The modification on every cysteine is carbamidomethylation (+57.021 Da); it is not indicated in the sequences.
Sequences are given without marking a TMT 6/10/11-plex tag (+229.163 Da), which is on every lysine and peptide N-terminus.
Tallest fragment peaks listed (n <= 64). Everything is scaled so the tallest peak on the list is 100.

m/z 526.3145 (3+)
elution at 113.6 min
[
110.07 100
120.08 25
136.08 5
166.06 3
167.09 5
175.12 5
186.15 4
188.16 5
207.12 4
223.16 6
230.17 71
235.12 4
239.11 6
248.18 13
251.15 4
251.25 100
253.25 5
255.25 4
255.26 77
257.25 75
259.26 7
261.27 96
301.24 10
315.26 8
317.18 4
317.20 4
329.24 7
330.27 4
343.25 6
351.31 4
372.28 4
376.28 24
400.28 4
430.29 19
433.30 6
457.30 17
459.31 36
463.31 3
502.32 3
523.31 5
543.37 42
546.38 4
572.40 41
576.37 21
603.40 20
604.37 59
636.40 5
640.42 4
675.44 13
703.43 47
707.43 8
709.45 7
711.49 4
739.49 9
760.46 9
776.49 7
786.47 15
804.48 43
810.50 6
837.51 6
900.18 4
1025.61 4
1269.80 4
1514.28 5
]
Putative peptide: VAGFVTHLM(ox)K
Confidence: 0.99
Runners-up: none close
Mods: oxidation on M9
Elemental formula: C67[13C]8H123N15[15N]2O17S
Theoretical neutral mass: 1575.9213 Da
Mass error: +0.3 ppm
Matched intensity: 48%
Bonds covered: 9 of 9
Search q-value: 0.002
From protein: Small ribosomal subunit protein eS17 (MGAL_10B054150, A0A8B6CSI5)
Location: 50-59
Organism: Mytilus galloprovincialis
Residues the ladder does not order: none
Ions assigned:
[
110.07 100 [H immonium]
120.08 25 [F immonium]
136.08 5 [n/a]
166.06 3 [n/a]
167.09 5 [n/a]
175.12 5 [n/a]
186.15 4 [n/a]
188.16 5 [n/a]
207.12 4 [n/a]
223.16 6 [n/a]
230.17 71 [whole tag]
235.12 4 [n/a]
239.11 6 [n/a]
248.18 13 [n/a]
251.15 4 [n/a]
251.25 100 [n/a]
253.25 5 [n/a]
255.25 4 [n/a]
255.26 77 [n/a]
257.25 75 [n/a]
259.26 7 [n/a]
261.27 96 [n/a]
301.24 10 [a1]
315.26 8 [n/a]
317.18 4 [n/a]
317.20 4 [n/a]
329.24 7 [b1]
330.27 4 [n/a]
343.25 6 [n/a]
351.31 4 [n/a]
372.28 4 [a2]
376.28 24 [y1]
400.28 4 [b2]
430.29 19 [n/a]
433.30 6 [n/a]
457.30 17 [b3]
459.31 36 [y2-CH4SO]
463.31 3 [n/a]
502.32 3 [n/a]
523.31 5 [y2]
543.37 42 [n/a]
546.38 4 [n/a]
572.40 41 [y3-CH4SO]
576.37 21 [a4]
603.40 20 [n/a]
604.37 59 [b4]
636.40 5 [y3]
640.42 4 [n/a]
675.44 13 [a5]
703.43 47 [b5]
707.43 8 [n/a]
709.45 7 [y4-CH4SO]
711.49 4 [n/a]
739.49 9 [n/a]
760.46 9 [n/a]
776.49 7 [a6]
786.47 15 [b6-H2O]
804.48 43 [b6]
810.50 6 [y5-CH4SO]
837.51 6 [n/a]
900.18 4 [n/a]
1025.61 4 [n/a]
1269.80 4 [n/a]
1514.28 5 [n/a]
]
Probable second peptide in the scan: SLLPVPHGGLK, 3+, precursor 526.00. Ions: 430.29 b2, 543.37 b3, 546.38 y3, 603.40 y4, 640.42 b4, 739.49 b5, 837.51 y6

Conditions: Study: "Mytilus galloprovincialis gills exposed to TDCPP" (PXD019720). The analysed material came from Mytilus galloprovincialis. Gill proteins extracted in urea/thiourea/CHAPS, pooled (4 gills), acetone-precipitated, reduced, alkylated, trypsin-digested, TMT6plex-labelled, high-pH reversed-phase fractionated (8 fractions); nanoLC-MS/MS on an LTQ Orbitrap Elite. Enzymatic digestion was performed using trypsin. For these measurements the instrument was LTQ Orbitrap Elite.